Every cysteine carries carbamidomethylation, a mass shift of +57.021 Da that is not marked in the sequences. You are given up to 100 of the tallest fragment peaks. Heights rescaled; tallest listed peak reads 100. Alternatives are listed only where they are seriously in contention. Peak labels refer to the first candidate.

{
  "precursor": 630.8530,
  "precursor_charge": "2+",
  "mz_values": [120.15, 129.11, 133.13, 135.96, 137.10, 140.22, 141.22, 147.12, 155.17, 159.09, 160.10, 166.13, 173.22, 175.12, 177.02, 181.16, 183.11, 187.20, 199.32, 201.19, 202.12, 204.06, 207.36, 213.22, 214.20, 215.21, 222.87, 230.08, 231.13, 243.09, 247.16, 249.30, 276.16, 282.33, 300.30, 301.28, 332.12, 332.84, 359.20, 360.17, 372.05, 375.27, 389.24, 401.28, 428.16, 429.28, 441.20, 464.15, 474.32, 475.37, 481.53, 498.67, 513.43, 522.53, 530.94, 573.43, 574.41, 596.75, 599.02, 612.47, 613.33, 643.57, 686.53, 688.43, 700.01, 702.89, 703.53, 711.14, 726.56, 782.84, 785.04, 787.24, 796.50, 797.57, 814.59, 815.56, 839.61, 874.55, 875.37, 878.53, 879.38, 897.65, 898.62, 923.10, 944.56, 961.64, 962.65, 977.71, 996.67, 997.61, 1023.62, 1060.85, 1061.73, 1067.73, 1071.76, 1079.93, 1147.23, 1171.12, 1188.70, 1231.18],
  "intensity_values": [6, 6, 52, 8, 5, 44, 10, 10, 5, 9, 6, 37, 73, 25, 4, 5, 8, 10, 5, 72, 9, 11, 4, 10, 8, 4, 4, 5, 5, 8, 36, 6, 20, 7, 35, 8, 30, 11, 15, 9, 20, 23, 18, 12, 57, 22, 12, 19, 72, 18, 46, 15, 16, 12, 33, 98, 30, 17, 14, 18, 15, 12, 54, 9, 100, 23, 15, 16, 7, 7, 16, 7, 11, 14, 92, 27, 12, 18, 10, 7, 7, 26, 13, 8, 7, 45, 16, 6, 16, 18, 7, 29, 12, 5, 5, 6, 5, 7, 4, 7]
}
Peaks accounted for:
- y1 +R, 175.12
- y3 +AL, 359.20
- y4 +N[Deamidated], 474.32
- y5 +V, 573.43
- y6 +I, 686.53
- y7 +Q, 814.59
- y8 +M[Oxidation], 961.64
- y8(2+), 481.53
- y9(2+) +V, 530.94
- b2 +SI, 201.19
- b3 +V, 300.30
- b6 +M[Oxidation]QI, 688.43
- y7-NH3, 797.57
- y8-NH3, 944.56
- b2-H2O, 183.11
- b3-H2O, 282.33
- a2, 173.22
- a8, 874.55
- y4 13C, 475.37
- y5 13C, 574.41
- y7 13C, 815.56
- y8 13C, 962.65
Peptide: SIVM[Oxidation]QIVN[Deamidated]ALR
Est. probability: 95%
PTMs: oxidation on M4 and deamidation on N8
Formula: C54H97N15O17S
Monoisotopic mass: 1259.6908 Da
Mass error: +0.5 ppm
Protein's organism: Homo sapiens
Measured neutral mass: 1259.691 Da

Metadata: Sample: Homo sapiens. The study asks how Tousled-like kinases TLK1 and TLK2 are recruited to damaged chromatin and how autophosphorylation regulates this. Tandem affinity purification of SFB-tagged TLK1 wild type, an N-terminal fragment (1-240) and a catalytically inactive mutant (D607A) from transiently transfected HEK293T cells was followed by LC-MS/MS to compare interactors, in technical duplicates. Conditions of this sample: strain: HEK293T; material: cells; treatment: tandem affinity purification with SFB-TLK1 bait; extract: streptavidin and S-protein affinity purified complexes. Peptides were generated by digestion with trypsin. The experiment used Orbitrap Fusion Lumos as its mass spectrometer. Fragment m/z values are accurate only to about 0.5.